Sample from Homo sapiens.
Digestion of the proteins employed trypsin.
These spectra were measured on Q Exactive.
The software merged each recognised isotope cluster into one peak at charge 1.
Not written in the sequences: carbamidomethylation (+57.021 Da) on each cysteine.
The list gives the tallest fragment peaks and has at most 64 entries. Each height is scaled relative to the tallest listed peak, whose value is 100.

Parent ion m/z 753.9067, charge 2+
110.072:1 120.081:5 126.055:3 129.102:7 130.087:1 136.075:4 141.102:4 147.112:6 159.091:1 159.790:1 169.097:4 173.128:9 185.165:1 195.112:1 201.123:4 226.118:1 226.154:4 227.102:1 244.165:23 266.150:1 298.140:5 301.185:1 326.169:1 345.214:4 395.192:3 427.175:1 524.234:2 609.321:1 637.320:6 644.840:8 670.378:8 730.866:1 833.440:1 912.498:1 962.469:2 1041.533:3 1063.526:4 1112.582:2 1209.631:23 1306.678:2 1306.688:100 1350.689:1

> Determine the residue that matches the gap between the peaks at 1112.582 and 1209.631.
The gap comes to 97.049. The residue that fits is proline (P), residue mass 97.053.

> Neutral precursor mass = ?
The neutral mass is 1505.799 Da, from (m/z − 1.00728) × 2.

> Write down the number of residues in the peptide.
Residues: 14.

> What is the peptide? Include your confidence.
SLPPAEELPVETPK - high, 99%

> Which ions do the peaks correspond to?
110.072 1 n/a
120.081 5 n/a
126.055 3 n/a
129.102 7 y1-H2O
130.087 1 y1-NH3
136.075 4 n/a
141.102 4 PA-CO internal
147.112 6 y1
159.091 1 n/a
159.790 1 n/a
169.097 4 PA internal
173.128 9 a2
185.165 1 n/a
195.112 1 PP internal
201.123 4 b2
226.118 1 n/a
226.154 4 y2-H2O
227.102 1 n/a
244.165 23 y2
266.150 1 PPA internal
298.140 5 PAE internal
301.185 1 n/a
326.169 1 PVE internal
345.214 4 y3
395.192 3 PPAE internal
427.175 1 n/a
524.234 2 PPAEE internal
609.321 1 n/a
637.320 6 PPAEEL internal
644.840 8 y12-H2O²⁺
670.378 8 y6
730.866 1 n/a
833.440 1 n/a
912.498 1 y8
962.469 2 n/a
1041.533 3 n/a
1063.526 4 n/a
1112.582 2 y10
1209.631 23 y11
1306.678 2 n/a
1306.688 100 y12
1350.689 1 n/a

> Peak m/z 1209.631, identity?
Identity of m/z 1209.631: y11 - the last 11 residues (PAEELPVETPK), charge 1+.